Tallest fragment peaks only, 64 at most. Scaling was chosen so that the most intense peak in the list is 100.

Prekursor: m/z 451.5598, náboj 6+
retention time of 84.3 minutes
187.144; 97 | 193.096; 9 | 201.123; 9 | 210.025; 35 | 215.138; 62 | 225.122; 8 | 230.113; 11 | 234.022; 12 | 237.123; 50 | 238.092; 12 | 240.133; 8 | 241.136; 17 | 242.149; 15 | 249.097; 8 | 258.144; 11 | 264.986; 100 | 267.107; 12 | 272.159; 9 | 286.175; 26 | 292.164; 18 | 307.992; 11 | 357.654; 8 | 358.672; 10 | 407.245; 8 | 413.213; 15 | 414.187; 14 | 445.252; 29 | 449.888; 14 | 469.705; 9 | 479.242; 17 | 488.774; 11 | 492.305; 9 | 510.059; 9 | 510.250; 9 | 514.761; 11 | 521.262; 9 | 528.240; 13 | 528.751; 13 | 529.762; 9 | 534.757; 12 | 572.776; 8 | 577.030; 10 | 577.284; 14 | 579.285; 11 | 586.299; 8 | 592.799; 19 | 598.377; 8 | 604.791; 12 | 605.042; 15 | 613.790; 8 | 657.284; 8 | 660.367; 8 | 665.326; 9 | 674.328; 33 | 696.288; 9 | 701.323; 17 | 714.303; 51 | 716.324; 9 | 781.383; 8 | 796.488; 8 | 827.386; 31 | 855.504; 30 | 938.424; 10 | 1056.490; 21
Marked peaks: 413.213 y3 +HEK, 528.240 y4 +D, 657.284 y5 +E, 714.303 y6 +G, 357.654 y6 2+, 827.386 y7 +L, 1056.490 y9 +TQ, 528.751 y9 2+, 592.799 y10 2+ +K, 674.328 y11 2+ +Y, 449.888 y11 3+, 521.262 y13 3+ +TI, 272.159 b3 +SAL, 258.144 y2-H2O, 696.288 y6-H2O, 938.424 y8-NH3, 665.326 y11-H2O 2+, 613.790 b11-H2O 2+
Proposed peptides:
  SALQHEKEGYTIYKTQLGEDHEK - probable
PTMs: none | Monoisotopic mass: 2703.3140 Da | Share of listed intensity explained: 26% | Cleavages seen: 10 of 22 | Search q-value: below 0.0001 | Measured neutral mass: 2703.315 Da | Residues the ladder does not order: S1-L3, Q4-Y10, T11-I12, T15-Q16, H21-K23

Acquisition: Species in the dataset: Homo sapiens and Mus musculus. Proteins were subjected to digestion with trypsin. The instrument in this experiment was Q Exactive.